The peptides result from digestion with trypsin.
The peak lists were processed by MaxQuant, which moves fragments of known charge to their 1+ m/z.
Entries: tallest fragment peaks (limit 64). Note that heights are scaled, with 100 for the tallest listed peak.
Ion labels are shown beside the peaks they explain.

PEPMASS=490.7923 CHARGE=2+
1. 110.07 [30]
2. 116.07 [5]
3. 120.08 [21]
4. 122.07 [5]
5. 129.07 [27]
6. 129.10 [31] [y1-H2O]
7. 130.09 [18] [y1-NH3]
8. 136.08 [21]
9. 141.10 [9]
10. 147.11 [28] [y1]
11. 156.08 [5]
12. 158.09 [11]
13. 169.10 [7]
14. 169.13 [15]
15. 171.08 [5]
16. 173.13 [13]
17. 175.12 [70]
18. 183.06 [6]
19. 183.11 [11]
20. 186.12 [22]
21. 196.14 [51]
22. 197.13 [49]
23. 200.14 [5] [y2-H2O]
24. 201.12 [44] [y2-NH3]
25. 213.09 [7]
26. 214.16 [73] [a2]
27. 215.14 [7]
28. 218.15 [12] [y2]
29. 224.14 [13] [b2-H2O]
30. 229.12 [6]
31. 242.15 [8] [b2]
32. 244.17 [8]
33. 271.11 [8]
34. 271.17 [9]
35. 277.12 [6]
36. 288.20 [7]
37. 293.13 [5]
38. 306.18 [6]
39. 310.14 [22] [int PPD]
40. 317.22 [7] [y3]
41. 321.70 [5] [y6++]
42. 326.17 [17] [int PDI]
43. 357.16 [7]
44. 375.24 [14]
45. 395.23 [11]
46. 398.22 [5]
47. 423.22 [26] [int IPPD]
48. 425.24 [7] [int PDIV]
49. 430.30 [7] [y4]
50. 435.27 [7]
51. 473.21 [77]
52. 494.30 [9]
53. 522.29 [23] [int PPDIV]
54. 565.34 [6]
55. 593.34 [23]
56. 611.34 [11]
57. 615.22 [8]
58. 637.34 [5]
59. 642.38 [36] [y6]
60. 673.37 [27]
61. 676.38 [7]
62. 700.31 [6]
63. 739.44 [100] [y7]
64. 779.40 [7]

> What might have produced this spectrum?
QIPPDIVAK - strong, 90% or QLPPDIVAK - very weak, 10%
Mass alone cannot separate the I and L versions.

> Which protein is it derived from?
RNA helicase (LOC118277106, A0A9R0EQ90, Spodoptera frugiperda), residues 544 to 552; the same sequence is also encoded elsewhere (other genes: 3).

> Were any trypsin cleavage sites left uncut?
No, none.

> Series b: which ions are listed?
b2.

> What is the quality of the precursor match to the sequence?
The error is -0.2 ppm, given a calculated m/z of 490.7924.